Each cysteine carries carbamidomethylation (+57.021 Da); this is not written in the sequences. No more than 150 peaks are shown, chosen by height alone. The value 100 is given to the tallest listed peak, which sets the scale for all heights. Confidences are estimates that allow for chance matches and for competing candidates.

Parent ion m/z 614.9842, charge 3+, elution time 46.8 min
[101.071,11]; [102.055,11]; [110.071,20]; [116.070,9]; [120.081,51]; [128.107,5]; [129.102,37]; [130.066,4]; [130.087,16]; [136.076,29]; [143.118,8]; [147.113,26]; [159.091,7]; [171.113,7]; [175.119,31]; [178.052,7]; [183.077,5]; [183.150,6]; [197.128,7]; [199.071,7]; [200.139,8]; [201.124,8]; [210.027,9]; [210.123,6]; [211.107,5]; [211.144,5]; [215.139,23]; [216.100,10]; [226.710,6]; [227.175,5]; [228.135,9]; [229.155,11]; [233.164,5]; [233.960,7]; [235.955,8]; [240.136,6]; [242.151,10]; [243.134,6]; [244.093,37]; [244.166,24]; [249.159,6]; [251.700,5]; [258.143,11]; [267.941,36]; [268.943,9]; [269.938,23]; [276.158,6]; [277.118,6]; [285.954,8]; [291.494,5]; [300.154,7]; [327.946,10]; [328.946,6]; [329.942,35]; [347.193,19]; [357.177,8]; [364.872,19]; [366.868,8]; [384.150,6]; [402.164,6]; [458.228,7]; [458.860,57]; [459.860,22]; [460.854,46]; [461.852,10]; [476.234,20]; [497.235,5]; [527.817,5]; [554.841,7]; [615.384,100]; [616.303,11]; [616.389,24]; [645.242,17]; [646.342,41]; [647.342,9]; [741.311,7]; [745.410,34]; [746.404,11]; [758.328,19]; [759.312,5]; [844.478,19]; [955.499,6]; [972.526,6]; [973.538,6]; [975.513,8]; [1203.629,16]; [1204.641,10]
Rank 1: NESADQLIQVVGIEAEK (prob. 0.99)
PTMs: none | Chemical formula: C78H131N21O30 | Calculated monoisotopic mass: 1841.9371 Da | Error: -3.4 ppm | Matched intensity: 30%
Annotated peaks:
ion	m/z
imm Q	101.071
imm E	102.055
y1-18	129.102
y2-17^2+	130.066
y1-17	130.087
y1	147.113
a2	216.100
b2	244.093
y2-18	258.143
y2	276.158
int GIE	300.154
y3	347.193
int DQL	357.177
b4-18	384.150
b4	402.164
y4-18	458.228
y4	476.234
b6	645.242
y6	646.342
y6 13C	647.342
b7-17	741.311
y7	745.410
b7	758.328
y8	844.478

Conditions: Species of origin: Homo sapiens. The sample was digested using trypsin. Dissociation method: HCD.